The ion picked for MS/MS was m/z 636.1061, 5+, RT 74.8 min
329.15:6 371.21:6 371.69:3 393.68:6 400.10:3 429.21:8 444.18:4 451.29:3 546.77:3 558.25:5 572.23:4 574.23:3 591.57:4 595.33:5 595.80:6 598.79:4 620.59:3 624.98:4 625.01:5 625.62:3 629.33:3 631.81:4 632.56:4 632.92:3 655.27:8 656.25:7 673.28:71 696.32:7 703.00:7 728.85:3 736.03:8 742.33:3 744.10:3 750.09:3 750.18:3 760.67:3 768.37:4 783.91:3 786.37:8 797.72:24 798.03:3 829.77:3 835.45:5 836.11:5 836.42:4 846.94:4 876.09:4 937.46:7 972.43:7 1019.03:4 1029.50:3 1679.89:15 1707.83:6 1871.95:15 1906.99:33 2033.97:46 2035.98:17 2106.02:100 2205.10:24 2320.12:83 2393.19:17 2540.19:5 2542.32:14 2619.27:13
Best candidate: TQNDVDIADVAYYFEKDVKDESLFHSK
Estimated confidence: very likely
Calculated monoisotopic mass: 3175.4986 Da | Precursor error: -1.4 ppm | Intensity explained: 54% | Cleavages seen: 8 of 26 | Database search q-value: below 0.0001 | Stretches of unproven order: T1-V5, A11-Y12, Y13-D17, V18-K27
Peak labels:
* 329.15 = internal NDV
* 558.25 = b5
* 595.33 = y10++
* 655.27 = b6-H2O
* 656.25 = b6-NH3
* 673.28 = b6
* 768.37 = b7-H2O
* 786.37 = b7
* 797.72 = y20+++
* 972.43 = b9
* 1871.95 = y15
* 2106.02 = y17
* 2205.10 = y18
* 2320.12 = y19
* 2619.27 = y22

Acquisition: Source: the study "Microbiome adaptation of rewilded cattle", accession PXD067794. Species of origin: Bos taurus. Experimental condition: material: feces; setting: rewilded free-ranging herd, forest and coastal foraging; extract: microbial cell protein, in-gel tryptic digest. The sample was digested using trypsin. The measurements were made on timsTOF Pro.